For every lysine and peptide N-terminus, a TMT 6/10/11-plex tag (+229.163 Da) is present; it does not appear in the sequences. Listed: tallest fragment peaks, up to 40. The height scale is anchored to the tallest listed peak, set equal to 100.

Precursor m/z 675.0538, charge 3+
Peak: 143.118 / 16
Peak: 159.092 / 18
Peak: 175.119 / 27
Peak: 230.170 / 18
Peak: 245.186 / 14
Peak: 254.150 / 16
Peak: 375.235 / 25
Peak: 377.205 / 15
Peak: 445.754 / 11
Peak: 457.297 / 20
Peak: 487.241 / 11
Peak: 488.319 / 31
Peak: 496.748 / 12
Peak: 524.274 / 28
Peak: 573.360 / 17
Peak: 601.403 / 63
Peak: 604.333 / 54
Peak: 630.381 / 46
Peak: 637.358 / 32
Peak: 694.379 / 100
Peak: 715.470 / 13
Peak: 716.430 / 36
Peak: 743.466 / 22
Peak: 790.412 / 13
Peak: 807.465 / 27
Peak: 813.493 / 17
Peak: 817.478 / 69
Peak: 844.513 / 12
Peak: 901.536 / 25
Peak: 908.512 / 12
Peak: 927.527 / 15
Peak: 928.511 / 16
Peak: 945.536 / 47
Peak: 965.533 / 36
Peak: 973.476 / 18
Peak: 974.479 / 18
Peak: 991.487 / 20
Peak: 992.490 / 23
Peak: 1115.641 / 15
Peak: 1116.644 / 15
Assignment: M(ox)FLGLTGLQTDILTVR (99%)
Precursor error: +0.5 ppm | Matched intensity: 72% | Cleavages seen: 14 of 15
Annotation:
Peak: 143.118 / 16 none
Peak: 159.092 / 18 none
Peak: 175.119 / 27 y1
Peak: 230.170 / 18 cleaved tag
Peak: 245.186 / 14 none
Peak: 254.150 / 16 none
Peak: 375.235 / 25 y3
Peak: 377.205 / 15 b1
Peak: 445.754 / 11 none
Peak: 457.297 / 20 none
Peak: 487.241 / 11 none
Peak: 488.319 / 31 y4
Peak: 496.748 / 12 none
Peak: 524.274 / 28 b2
Peak: 573.360 / 17 b3-CH4SO
Peak: 601.403 / 63 y5
Peak: 604.333 / 54 none
Peak: 630.381 / 46 b4-CH4SO
Peak: 637.358 / 32 b3
Peak: 694.379 / 100 b4
Peak: 715.470 / 13 none
Peak: 716.430 / 36 y6
Peak: 743.466 / 22 b5-CH4SO
Peak: 790.412 / 13 none
Peak: 807.465 / 27 b5
Peak: 813.493 / 17 none
Peak: 817.478 / 69 y7
Peak: 844.513 / 12 b6-CH4SO
Peak: 901.536 / 25 b7-CH4SO
Peak: 908.512 / 12 b6
Peak: 927.527 / 15 y8-H2O
Peak: 928.511 / 16 y8-NH3
Peak: 945.536 / 47 y8
Peak: 965.533 / 36 b7
Peak: 973.476 / 18 none
Peak: 974.479 / 18 none
Peak: 991.487 / 20 none
Peak: 992.490 / 23 none
Peak: 1115.641 / 15 y10
Peak: 1116.644 / 15 y10 M+1

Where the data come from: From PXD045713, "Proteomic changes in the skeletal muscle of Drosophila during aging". The material is from Drosophila melanogaster. Sample details: run type: fraction series; strain: w1118; material: thorax (skeletal muscle), male; mixed conditions: age 1 week and 8 weeks; fraction: 15. The proteins had been digested by trypsin. Data were collected with HCD fragmentation on Orbitrap Fusion.